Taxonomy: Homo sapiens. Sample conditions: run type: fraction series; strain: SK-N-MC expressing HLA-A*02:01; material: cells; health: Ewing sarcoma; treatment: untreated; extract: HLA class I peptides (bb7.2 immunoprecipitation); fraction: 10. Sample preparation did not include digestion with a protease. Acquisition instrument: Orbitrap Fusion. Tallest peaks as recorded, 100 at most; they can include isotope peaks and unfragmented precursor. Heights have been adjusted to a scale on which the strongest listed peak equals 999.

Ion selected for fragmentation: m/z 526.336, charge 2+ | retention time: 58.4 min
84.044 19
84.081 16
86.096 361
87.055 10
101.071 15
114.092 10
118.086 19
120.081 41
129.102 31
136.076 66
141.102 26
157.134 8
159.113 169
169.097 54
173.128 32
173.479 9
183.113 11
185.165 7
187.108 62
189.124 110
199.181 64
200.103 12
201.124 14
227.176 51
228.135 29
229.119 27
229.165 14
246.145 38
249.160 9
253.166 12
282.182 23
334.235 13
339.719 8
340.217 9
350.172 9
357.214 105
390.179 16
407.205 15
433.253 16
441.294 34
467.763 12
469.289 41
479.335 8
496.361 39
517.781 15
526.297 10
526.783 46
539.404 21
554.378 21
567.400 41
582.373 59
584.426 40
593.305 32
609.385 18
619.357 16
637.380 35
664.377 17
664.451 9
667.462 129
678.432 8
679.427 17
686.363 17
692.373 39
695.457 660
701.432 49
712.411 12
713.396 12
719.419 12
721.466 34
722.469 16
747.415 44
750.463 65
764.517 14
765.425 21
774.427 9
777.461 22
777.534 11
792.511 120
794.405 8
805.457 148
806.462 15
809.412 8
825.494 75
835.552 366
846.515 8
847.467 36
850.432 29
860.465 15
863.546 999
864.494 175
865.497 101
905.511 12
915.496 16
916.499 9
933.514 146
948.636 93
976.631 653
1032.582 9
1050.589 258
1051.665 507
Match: LLLRAQPAIG
Conf.: 99%
Molecular formula: C48H86N14O12
Theoretical neutral mass: 1050.6550 Da
Precursor neutral mass: 1050.657 Da
Peak identities: 84.044 -> imm(Q-NH3), 86.096 -> imm(L/I), 101.071 -> imm(Q), 141.102 -> internal PA-CO, 169.097 -> internal PA, 189.124 -> y2, 199.181 -> a2, 200.103 -> internal AQ, 227.176 -> b2, 282.182 -> internal PAI, 339.719 -> b6-NH3(2+), 357.214 -> y4, 469.289 -> internal LRAQ, 479.335 -> b4-NH3, 496.361 -> b4, 539.404 -> a5, 567.400 -> b5, 667.462 -> a6, 678.432 -> b6-NH3, 695.457 -> b6, 712.411 -> y7, 764.517 -> a7, 792.511 -> b7, 825.494 -> y8, 835.552 -> a8, 846.515 -> b8-NH3, 863.546 -> b8, 948.636 -> a9, 976.631 -> b9, 1051.665 -> p
Likely interfering peptide: SVYSRVIQV, charge 2, m/z 525.80; its peaks: 118.086 -> y1, 187.108 -> b2, 246.145 -> y2, 350.172 -> b3, 593.305 -> b5, 692.373 -> b6, 701.432 -> y6, 805.457 -> b7, 864.494 -> y7, 933.514 -> b8